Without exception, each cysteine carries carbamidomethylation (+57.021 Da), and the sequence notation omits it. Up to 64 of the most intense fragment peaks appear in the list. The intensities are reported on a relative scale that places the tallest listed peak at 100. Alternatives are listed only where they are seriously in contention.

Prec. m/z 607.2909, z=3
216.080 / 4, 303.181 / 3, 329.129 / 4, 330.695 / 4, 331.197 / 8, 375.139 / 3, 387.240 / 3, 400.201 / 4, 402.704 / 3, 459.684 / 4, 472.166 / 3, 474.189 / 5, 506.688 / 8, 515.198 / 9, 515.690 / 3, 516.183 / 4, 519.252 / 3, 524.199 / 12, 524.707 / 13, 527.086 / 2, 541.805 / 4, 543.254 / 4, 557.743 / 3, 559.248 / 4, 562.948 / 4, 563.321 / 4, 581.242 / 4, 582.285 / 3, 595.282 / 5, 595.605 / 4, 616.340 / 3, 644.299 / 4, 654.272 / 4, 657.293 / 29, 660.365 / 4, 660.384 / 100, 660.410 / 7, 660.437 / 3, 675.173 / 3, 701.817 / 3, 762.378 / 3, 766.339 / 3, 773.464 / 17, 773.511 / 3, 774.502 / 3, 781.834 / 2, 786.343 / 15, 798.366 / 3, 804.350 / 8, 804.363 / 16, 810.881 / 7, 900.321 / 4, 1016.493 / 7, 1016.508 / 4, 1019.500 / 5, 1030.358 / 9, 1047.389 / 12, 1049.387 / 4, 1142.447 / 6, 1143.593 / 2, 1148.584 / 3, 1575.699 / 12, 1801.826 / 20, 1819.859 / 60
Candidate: QRDQEFY(+79.97)IPYRPK
Confidence: high, 99%
Modifications: phosphorylation on Y7
Chemical formula: C80H119N22O25P
Theoretical neutral mass: 1818.8454 Da
Share of listed intensity explained: 57%
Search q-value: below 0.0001
Measured neutral mass: 1818.851 Da
Order not shown by the fragments: Q1-E5, P9-K13
Ions assigned:
* 660.384 = y(5)
* 1819.859 = precursor
* 657.293 = b(5)
* 773.464 = y(6)
* 804.363 = b(6)
* 786.343 = b(6)-H2O
* 1047.389 = b(7)
* 524.199 = b(7)(2+)
* 515.198 = b(7)-H2O(2+)
* 1030.358 = b(7)-NH3
* 1016.493 = y(7)
* 330.695 = y(5)(2+)
* 515.690 = b(7)-NH3(2+)
* 582.285 = y(8)(2+)
* 387.240 = y(6)(2+)

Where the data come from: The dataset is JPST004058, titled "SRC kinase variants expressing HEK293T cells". Sample source (organism): Homo sapiens. Sample conditions: strain: HEK293T; material: cell lysate; extract: TiO2 phosphopeptide enrichment. The protease used was trypsin.